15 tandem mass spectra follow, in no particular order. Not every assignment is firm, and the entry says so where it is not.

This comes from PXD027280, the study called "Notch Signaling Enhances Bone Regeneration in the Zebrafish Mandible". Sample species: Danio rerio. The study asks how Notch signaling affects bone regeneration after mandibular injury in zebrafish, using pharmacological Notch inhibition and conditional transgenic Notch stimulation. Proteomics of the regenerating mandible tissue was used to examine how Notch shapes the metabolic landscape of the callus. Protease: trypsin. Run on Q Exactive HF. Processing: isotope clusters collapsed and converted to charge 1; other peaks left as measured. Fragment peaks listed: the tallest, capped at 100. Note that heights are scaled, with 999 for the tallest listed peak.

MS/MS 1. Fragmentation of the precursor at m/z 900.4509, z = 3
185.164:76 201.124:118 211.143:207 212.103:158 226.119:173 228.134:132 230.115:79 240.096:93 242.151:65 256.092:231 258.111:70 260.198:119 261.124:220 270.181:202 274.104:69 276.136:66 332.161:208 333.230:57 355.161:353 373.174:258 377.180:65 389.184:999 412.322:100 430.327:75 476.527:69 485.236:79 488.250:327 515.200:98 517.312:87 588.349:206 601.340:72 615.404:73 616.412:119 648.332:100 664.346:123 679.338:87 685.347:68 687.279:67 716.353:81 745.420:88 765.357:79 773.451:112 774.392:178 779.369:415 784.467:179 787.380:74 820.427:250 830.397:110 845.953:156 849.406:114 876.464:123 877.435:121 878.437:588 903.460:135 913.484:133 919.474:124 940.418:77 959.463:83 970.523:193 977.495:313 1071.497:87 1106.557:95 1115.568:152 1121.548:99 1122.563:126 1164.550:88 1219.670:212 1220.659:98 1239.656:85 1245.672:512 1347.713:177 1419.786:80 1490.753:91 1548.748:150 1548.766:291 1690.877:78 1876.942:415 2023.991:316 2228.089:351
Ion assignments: SAA-H2O internal 212.103; SAA internal 230.115; b3-H2O 256.092; b3 274.104; b4-H2O 355.161; b4 373.174; y5 517.312; y6 588.349; y11-H2O^2 601.340; y14^2 745.420; y7 773.451; y17^2 845.953; y18^2 903.460; y11 1219.670; y12 1347.713; y17 1690.877; y19 1876.942; y20 2023.991; y22 2228.089
Best hit: DASVVGFFADGGSAAQGEFLK[+57.0215]AASALR, probability 85%; alternatively anything else, probability 15%
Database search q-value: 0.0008

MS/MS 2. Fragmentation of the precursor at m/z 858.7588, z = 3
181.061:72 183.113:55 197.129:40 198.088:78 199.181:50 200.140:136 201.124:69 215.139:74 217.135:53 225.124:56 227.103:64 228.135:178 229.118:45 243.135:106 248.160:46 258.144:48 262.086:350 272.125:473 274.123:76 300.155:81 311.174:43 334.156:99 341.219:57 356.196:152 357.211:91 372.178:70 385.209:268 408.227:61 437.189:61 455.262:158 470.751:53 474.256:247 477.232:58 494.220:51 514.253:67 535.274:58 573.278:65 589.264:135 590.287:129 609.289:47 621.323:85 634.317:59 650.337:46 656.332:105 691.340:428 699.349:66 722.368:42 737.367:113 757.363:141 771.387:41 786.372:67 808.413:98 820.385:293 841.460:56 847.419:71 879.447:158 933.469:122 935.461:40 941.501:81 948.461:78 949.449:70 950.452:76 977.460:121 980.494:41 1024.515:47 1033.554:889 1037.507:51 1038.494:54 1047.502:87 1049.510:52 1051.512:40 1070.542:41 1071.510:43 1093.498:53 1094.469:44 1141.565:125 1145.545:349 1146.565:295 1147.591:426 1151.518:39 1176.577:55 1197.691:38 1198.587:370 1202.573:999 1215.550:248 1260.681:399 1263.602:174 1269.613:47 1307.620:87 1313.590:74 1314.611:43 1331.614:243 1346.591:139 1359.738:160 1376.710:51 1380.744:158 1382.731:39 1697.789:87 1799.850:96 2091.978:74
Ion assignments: b7^2 470.751; y5 477.232; b8^2 535.274; y6-NH3 573.278; b10^2 656.332; b11-NH3^2 691.340; b5 699.349; b12^2 757.363; y8 847.419; y9 948.461; b17^2 1049.510; b8-H2O 1051.512; y11 1176.577; b9 1198.587; y12 1263.602; y13 1376.710
Best hit: RENK[+57.0215]NLQEEISDLTEQLGESGK, probability 30%; alternatively anything else, probability 70%

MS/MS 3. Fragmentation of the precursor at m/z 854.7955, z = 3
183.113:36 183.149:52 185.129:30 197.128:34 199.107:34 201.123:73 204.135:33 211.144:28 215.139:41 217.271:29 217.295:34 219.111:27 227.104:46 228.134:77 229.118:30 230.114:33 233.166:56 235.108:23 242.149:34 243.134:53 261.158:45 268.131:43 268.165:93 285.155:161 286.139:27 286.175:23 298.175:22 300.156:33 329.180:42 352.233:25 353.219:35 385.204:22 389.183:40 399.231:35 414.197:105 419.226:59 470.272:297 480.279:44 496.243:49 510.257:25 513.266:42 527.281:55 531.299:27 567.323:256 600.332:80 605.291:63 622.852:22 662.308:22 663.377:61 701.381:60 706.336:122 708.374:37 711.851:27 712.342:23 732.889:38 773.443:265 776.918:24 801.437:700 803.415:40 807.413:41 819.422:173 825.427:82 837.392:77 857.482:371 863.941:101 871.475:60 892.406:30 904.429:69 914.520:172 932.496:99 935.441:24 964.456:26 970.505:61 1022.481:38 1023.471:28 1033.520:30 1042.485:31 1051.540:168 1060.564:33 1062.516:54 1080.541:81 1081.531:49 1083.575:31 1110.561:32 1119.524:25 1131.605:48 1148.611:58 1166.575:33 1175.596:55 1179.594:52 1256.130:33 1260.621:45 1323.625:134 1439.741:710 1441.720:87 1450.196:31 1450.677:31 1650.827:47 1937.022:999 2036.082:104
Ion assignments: b2 228.134; b3-NH3 268.131; b3 285.155; PIS internal 298.175; GLE internal 300.156; SIQ internal 329.180; PYQ internal 389.183; y3-NH3 399.231; NGLE internal 414.197; b5-NH3 510.257; b5 527.281; y12-NH3^2 711.851; y13^2 776.918; y8 857.482; y15^2 863.941; y12 1439.741; y17 1937.022; y18 2036.082
Best hit: INGLEVPISSLPYQH[+57.0215]PSGSIQIR, probability 35%; alternatively anything else, probability 65%

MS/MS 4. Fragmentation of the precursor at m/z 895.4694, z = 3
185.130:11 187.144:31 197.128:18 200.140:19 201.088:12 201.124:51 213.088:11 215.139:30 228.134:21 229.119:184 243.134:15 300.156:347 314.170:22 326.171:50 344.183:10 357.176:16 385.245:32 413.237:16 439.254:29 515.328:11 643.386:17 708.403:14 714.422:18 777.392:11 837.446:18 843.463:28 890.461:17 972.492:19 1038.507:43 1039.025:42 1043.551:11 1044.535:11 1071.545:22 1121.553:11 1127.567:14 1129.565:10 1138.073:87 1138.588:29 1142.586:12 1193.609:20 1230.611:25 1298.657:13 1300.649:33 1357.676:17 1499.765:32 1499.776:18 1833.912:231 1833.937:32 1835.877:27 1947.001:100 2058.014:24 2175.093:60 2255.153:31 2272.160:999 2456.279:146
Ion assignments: AL internal 185.130; PV internal 197.128; EA internal 201.088; a2 201.124; EL-CO internal 215.139; b2 229.119; EL internal 243.134; b3 300.156; EAL internal 314.170; PVE internal 326.171; a4 385.245; b4 413.237; LPVE internal 439.254; y6 708.403; y7 837.446; y18^2 1038.507; y9 1071.545; y20-H2O^2 1127.567; y10 1142.586; y12 1300.649; y16 1833.912; y17 1947.001; y18-H2O 2058.014; y19 2175.093; y20-NH3 2255.153; y20 2272.160; y22 2456.279
Best hit: VEALPVELPEH[+57.0215]IASASFETYAVVR, probability 60%; alternatively VEALPVELPE[+57.0215]HIASASFETYAVVR, probability 10%; alternatively anything else, probability 30%

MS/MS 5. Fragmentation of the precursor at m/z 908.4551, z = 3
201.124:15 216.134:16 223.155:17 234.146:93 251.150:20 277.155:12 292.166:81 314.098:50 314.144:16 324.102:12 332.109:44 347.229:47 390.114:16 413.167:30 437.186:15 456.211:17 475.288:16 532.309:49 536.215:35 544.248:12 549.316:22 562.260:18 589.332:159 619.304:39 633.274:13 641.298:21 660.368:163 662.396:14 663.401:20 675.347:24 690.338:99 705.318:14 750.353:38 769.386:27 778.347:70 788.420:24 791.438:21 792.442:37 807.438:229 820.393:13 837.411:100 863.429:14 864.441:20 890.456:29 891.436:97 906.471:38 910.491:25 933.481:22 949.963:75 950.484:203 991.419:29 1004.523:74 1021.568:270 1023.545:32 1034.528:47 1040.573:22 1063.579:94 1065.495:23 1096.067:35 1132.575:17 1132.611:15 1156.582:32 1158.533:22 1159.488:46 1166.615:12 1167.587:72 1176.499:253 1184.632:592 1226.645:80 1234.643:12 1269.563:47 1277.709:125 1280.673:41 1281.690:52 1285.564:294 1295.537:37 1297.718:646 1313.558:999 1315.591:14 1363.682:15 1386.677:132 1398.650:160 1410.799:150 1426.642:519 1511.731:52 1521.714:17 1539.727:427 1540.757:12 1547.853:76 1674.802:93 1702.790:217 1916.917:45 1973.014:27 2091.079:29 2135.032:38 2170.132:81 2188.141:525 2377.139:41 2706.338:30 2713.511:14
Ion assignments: IS internal 201.124; y2-H2O 216.134; HI-CO internal 223.155; y2 234.146; HI internal 251.150; IY internal 277.155; YK internal 292.166; AGGQ internal 314.144; y3 347.229; b3-H2O 390.114; PTQE internal 456.211; y4 475.288; y5 532.309; b4 536.215; y6 589.332; b5 633.274; y7 660.368; b12-NH3^2 705.318; y8 807.438; b16-H2O^2 949.963; b8 991.419; y10 1021.568; y11-H2O 1166.615; b10 1176.499; y11 1184.632; a11 1285.564; b11-H2O 1295.537; y12 1297.718; b11 1313.558; a12 1398.650; y13 1410.799; b12 1426.642; a13 1511.731; b13-H2O 1521.714; b13 1539.727; y14 1547.853; a14 1674.802; b14 1702.790; b16 1916.917; y18-NH3 1973.014; y19 2091.079; b18 2135.032; y20-H2O 2170.132; y20 2188.141; b21 2377.139
Best hit: C[+39.9949]TYKPTQEGQHIIYITFAGGQISK, probability 70%; alternatively anything else, probability 30%

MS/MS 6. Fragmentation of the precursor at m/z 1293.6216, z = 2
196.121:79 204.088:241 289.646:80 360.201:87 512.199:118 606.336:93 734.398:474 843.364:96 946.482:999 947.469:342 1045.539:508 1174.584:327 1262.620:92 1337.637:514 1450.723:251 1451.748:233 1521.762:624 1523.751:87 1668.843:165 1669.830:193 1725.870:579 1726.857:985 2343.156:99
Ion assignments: y3 360.201; y5 606.336; y6 734.398; b8-NH3 843.364; y8 946.482; y9 1045.539; y10 1174.584; y11 1337.637; y12 1450.723; y13 1521.762; y14 1668.843; y15 1725.870
Best hit: VGEDMNTIGFAIYEVPDQFVGQR with an M+1 precursor, probability 95%
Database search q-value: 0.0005

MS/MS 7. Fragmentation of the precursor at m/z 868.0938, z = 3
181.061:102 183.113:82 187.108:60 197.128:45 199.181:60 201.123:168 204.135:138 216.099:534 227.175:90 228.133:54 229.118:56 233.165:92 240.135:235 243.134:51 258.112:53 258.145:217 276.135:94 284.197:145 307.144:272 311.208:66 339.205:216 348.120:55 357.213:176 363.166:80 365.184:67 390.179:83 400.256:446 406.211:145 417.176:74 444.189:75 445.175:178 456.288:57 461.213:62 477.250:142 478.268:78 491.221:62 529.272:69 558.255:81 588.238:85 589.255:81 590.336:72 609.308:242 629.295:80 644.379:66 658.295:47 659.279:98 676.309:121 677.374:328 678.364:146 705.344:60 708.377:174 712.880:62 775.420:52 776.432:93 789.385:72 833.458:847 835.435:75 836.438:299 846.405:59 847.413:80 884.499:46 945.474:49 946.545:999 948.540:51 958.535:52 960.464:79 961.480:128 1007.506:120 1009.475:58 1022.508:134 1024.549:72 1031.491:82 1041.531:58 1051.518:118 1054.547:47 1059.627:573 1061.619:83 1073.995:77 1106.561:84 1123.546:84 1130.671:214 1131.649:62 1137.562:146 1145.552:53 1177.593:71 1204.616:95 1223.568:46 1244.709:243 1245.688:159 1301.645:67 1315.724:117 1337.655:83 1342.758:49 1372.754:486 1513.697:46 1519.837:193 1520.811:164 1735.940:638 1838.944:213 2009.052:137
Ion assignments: y2-NH3 201.123; b3-H2O 240.135; b3 258.145; b4-H2O 339.205; b4 357.213; y3 365.184; b5 456.288; y4 478.268; y5 609.308; y6-CH4SO 644.379; y6 708.377; y7 836.438; y9-CH4SO 958.535; b10 1024.549; y18^2 1073.995; y19^2 1123.546; y10 1137.562
Best hit: GVTVVIGNHFYN[+0.9840]YDSVQVMLM[+15.9949]AK, probability 85%; alternatively GVTVVIGN[+0.9840]HFYNYDSVQVMLM[+15.9949]AK, probability 10%

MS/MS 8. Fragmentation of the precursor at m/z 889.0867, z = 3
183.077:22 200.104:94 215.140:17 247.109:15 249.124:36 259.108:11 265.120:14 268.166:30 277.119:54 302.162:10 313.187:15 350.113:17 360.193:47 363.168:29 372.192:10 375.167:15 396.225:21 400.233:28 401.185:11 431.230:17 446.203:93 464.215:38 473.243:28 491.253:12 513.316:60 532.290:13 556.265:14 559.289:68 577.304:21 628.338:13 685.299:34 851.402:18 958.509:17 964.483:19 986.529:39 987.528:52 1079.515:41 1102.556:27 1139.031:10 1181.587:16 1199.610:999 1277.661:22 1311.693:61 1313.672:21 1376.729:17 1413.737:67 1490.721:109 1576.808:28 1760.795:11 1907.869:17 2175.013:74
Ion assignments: a2 249.124; b2-H2O 259.108; b2 277.119; b3-H2O 372.192; b4-H2O 473.243; b4 491.253; y5 556.265; y8 851.402; y9 964.483; y10 1079.515; y14 1490.721; y17 1907.869; y20 2175.013
Best hit: EFITPAVC[+57.0215]QEPSNIDLSAHGHTEL, probability 90%
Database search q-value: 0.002

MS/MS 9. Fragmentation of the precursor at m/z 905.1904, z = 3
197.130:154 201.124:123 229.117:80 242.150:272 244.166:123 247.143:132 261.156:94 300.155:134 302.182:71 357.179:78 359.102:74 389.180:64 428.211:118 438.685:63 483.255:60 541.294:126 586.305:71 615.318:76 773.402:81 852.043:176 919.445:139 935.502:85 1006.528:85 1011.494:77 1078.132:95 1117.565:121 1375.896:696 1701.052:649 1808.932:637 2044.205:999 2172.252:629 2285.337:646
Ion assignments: DL-CO internal 201.124; DL internal 229.117; LQ internal 242.150; b3 300.155; b4 428.211; b5 541.294; y18-NH3^2 1078.132; y11 1375.896; y14 1701.052; y17 2044.205; y18 2172.252; y19 2285.337
Best hit: ADLQLQSQQPLDWRPLLLVIPLR with an M+1 precursor, probability 75%; alternatively anything else, probability 25%

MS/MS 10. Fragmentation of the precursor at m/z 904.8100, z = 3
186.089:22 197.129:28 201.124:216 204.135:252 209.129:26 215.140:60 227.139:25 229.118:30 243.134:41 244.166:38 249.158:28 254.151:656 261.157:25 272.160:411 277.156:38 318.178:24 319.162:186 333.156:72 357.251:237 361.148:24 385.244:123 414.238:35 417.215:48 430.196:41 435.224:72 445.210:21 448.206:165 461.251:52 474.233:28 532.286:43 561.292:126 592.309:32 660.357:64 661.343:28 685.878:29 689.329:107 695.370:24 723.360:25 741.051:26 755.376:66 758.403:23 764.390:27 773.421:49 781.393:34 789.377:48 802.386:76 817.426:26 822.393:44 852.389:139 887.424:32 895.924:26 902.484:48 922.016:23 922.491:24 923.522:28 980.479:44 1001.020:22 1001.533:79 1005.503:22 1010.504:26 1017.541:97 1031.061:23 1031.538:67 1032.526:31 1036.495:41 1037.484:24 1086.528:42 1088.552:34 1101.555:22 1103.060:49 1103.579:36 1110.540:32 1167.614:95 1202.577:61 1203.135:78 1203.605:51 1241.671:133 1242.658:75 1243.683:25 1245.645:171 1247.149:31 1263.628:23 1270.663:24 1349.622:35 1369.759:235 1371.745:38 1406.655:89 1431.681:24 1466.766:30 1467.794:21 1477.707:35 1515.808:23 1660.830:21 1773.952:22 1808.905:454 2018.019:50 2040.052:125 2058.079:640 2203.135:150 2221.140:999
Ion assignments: no ion series assigned
Best hit: unknown

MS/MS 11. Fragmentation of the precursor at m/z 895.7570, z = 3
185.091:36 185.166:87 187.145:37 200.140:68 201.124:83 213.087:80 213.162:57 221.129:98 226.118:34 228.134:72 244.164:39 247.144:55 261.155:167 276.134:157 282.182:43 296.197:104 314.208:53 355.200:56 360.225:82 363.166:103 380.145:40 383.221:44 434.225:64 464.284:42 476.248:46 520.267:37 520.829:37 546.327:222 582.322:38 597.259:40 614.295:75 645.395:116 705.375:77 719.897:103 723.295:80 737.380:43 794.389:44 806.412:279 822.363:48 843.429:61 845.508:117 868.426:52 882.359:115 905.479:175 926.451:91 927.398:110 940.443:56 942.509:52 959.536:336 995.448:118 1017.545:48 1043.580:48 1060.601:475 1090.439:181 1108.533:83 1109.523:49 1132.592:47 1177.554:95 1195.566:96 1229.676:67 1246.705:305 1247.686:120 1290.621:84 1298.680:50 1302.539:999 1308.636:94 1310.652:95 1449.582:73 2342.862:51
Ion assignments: a2 221.129; b3 363.166; y4 434.225; b4 476.248; y6 723.295; b8-NH3 843.429; y8 927.398; b9-NH3 942.509; b9 959.536; y9 1090.439; y11 1302.539; y12 1449.582
Best hit: TFNLGLDVVFQFPDYGFC[+57.0215]ESAEK with an M+2 precursor, probability 90%
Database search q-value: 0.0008

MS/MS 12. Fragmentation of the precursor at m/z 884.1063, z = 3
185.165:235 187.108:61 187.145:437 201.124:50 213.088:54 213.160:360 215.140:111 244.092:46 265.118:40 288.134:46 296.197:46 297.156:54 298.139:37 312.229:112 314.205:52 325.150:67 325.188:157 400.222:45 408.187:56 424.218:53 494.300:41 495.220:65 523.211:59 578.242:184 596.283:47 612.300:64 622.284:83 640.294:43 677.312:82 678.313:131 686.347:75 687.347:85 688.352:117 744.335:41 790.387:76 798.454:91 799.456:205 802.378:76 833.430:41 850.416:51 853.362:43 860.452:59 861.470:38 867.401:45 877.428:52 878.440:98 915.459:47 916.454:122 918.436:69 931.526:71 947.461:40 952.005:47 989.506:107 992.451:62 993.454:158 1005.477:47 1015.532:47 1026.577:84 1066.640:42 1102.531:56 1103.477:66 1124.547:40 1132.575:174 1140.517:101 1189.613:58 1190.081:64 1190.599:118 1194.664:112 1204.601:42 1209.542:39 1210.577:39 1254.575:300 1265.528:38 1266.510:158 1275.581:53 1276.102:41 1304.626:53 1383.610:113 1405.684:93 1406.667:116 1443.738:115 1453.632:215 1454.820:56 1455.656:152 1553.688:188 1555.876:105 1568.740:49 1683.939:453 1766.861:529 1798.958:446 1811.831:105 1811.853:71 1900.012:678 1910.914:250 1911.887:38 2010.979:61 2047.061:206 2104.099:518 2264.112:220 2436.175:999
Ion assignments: a2 187.145; b2 215.140; PQA internal 297.156; precursor-NH3^3 878.440; y9 931.526; y19-NH3^2 1015.532; y21^2 1132.575; y22^2 1190.081; y14 1454.820; y15 1555.876; y16 1683.939; y17 1798.958; y18 1900.012; y19 2047.061; y20 2104.099; y21 2264.112; y23 2436.175
Best hit: TLGDC[+57.0215]GFTN[+0.9840]QTARPQAPATVGLAFR, probability 30%; alternatively TLGDC[+57.0215]GFTNQ[+0.9840]TARPQAPATVGLAFR, probability 10%; alternatively anything else, probability 60%

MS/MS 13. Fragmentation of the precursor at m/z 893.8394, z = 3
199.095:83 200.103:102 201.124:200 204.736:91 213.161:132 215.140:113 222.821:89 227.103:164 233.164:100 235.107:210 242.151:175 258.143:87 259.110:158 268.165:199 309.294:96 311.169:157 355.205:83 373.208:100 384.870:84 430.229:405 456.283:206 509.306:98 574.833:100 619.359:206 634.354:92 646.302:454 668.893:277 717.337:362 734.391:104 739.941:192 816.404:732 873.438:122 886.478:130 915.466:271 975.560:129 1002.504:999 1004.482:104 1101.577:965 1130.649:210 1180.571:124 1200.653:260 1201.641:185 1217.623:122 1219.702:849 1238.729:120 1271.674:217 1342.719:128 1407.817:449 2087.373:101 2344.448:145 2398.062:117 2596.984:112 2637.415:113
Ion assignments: IV internal 213.161; b2-NH3 227.103; VAA internal 242.151; y2-H2O 258.143; b5-H2O^2 268.165; y3 373.208; y4 430.229; b4 456.283; PAVVAA internal 509.306; b12-H2O^2 574.833; b13^2 619.359; y6 646.302; b14^2 668.893; y7 717.337; b16^2 739.941; y8 816.404; y9 915.466; y10 1002.504; y11 1101.577; y12 1200.653; b13-H2O 1219.702; y13 1271.674; y14 1342.719; b15 1407.817
Best hit: KDIVPAVVAATTAVAAVVSVVASEGPEK with an M+1 precursor, probability 90%
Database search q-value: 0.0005

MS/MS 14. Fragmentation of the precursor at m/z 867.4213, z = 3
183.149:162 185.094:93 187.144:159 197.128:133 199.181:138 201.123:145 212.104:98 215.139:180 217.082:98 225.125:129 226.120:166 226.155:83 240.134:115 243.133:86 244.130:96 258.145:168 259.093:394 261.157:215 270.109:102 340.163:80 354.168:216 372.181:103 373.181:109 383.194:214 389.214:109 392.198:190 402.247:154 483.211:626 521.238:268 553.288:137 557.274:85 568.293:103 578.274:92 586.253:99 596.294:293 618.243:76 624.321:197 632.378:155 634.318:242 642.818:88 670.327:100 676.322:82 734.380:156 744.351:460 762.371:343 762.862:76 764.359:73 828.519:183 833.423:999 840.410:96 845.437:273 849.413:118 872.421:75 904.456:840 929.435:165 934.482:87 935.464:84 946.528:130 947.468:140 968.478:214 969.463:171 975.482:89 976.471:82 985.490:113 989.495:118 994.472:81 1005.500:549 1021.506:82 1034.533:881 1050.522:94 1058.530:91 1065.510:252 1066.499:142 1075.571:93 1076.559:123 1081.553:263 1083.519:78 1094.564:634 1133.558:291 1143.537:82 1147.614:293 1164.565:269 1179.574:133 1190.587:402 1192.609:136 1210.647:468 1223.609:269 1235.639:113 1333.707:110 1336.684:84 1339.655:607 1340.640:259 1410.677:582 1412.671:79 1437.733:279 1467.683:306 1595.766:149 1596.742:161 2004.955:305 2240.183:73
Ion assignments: IS internal 201.123; a2 215.139; b2-H2O 225.125; b2 243.133; y2-NH3 244.130; EE internal 259.093; y2 261.157; b3-H2O 354.168; b3 372.181; y6-NH3^2 373.181; y3 392.198; b4-H2O 483.211; y4 521.238; b5-H2O 596.294; y5 634.318; b11^2 670.327; y6 762.371; b14^2 762.862; y7 833.423; y8 904.456; b8 968.478; y9 1005.500; y20^2 1050.522; y10-H2O 1058.530; y10 1076.559; b9 1081.553; y11 1133.558; y22^2 1179.574; y12 1190.587; b11 1339.655; b12 1410.677; b13 1467.683; b15 1595.766
Best hit: ELEEISE[-18.0106]RLEEAGGATAAQIEMNK, probability 25%; alternatively ELEEISERLE[-18.0106]EAGGATAAQIEMNK, probability 25%; alternatively ELEEISERLEE[-18.0106]AGGATAAQIEMNK, probability 25%; alternatively ELEEIS[-18.0106]ERLEEAGGATAAQIEMNK, probability 15%; alternatively anything else, probability 10%

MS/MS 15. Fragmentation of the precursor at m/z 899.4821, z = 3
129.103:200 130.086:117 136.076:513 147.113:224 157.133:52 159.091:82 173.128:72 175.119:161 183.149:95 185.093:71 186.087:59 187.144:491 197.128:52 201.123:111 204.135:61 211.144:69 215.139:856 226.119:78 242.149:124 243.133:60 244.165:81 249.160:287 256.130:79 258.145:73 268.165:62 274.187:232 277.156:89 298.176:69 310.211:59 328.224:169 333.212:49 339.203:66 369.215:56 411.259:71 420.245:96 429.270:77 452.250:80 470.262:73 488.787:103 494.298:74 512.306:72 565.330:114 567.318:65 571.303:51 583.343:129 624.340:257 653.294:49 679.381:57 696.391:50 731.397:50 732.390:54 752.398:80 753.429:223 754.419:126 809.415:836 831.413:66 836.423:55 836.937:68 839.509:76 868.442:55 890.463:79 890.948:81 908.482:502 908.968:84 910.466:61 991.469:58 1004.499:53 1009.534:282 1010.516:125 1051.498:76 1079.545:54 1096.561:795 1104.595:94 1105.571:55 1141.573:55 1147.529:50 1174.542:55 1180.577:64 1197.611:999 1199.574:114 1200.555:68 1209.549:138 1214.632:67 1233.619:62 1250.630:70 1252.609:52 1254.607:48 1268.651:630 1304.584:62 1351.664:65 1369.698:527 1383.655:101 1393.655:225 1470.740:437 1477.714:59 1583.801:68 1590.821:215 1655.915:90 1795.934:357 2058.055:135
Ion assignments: y1-H2O 129.103; y1-NH3 130.086; immonium Y 136.076; y1 147.113; b4^2 249.160; b7-H2O^2 411.259; b8^2 488.787; b12^2 731.397; b7 839.509; b15^2 908.482; y9 1104.595; y10 1233.619; y12 1477.714; b13 1590.821; b17 2058.055
Best hit: RVLQQLTHLQEDEPQLEVLYDK with an M+2 precursor, probability 30%; alternatively anything else, probability 70%